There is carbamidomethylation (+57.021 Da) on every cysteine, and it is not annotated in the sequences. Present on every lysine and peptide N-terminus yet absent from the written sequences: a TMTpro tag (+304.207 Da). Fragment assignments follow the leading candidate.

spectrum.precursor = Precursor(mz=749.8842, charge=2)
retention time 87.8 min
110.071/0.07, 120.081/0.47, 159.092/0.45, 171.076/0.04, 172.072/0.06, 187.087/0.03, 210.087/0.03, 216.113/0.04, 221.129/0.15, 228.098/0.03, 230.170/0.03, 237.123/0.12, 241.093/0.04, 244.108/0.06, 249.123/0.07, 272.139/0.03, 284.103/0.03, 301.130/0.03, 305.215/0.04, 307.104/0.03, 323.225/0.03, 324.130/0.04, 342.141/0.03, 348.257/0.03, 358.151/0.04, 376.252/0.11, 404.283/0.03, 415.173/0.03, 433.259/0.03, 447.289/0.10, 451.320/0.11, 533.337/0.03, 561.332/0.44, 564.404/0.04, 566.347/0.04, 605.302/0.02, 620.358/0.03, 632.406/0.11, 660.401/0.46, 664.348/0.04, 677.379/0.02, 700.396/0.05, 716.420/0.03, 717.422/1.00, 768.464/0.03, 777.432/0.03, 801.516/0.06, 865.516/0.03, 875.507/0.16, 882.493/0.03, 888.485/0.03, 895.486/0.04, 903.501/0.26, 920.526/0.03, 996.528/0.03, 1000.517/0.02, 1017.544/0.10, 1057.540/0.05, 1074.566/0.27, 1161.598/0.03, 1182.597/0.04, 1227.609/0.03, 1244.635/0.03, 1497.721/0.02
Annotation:
y2	237.123
b1	376.252
b2	447.289
b3	561.332
b4	660.401
b5	717.422
b6	903.501
b7	1017.544
b8	1074.566
b9	1161.598
b5-17	700.396
b7-17	1000.517
b8-17	1057.540
b10-18	1244.635
a1	348.257
a3	533.337
a4	632.406
a6	875.507
NG internal	172.072
GW-28 internal	216.113
TF-28 internal	221.129
GW internal	244.108
TF internal	249.123
WN internal	301.130
GWN internal	358.151
GWNG internal	415.173
F immonium	120.081
W immonium	159.092
intact tag	305.215
Match: AANVGWNGSTFA - 99%
Elemental formula: C61[13C]7H100N16[15N]2O20; Explained intensity: 80%; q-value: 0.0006; Measured neutral mass: 1497.754 Da

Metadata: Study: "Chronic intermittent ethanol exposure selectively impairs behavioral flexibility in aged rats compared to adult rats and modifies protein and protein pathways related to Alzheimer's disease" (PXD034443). The specimen is from Rattus norvegicus. Digested with trypsin. Instrument for these spectra: Q Exactive HF.